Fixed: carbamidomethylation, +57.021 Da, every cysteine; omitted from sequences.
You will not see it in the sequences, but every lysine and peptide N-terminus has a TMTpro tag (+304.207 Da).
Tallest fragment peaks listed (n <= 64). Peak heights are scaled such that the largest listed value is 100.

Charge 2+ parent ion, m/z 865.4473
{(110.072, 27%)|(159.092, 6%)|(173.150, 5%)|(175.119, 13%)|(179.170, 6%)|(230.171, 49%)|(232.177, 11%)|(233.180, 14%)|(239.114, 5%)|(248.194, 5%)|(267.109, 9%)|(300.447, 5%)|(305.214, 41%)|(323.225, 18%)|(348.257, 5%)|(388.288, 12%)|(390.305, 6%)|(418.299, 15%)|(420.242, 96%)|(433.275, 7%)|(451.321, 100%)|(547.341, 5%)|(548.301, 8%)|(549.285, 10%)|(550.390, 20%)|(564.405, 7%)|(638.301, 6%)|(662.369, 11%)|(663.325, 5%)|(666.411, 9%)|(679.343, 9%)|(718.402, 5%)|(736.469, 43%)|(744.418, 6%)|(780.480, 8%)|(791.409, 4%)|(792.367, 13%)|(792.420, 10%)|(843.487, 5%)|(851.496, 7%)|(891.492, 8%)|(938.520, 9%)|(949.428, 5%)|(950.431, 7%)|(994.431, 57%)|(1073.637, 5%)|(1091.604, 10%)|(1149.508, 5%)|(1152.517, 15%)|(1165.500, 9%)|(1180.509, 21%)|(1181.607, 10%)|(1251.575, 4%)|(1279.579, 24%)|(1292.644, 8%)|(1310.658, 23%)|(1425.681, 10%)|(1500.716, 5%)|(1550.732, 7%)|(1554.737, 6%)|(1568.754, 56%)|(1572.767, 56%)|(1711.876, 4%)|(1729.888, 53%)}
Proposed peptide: N(+0.98)EGGESDWVK
Confidence: firm, 99%
Mods: deamidation on N1
Chemical formula: C63[13C]14H118N14[15N]4O26
Monoisotopic mass: 1728.8816 Da
Mass error: -0.9 ppm
Bonds covered: 8 of 9
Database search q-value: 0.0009
Source protein: Titin (TTN, Q8WZ42)
Species: Homo sapiens
Neutral mass: 1728.880 Da
Ions assigned: {"451.321": "y1 +K", "550.390": "y2 +V", "736.469": "y3 +W", "851.496": "y4 +D", "938.520": "y5 +S", "1181.607": "y8 +GGE", "1310.658": "y9 +E", "420.242": "b1 +N(+0.98)", "549.285": "b2 +E", "663.325": "b4 +GG", "792.367": "b5 +E", "994.431": "b7 +SD", "1180.509": "b8 +W", "1279.579": "b9 +V", "1292.644": "y9-18", "1152.517": "a8", "1729.888": "precursor", "159.092": "imm W", "305.214": "intact tag"}

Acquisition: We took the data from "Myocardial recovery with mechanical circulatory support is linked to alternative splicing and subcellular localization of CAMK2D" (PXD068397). Origin (species): Homo sapiens. Protein digestion was performed with trypsin. Acquisition was done on Q Exactive HF-X. Peaks come from MaxQuant's processed lists, in which most multiply charged fragments are given as 1+.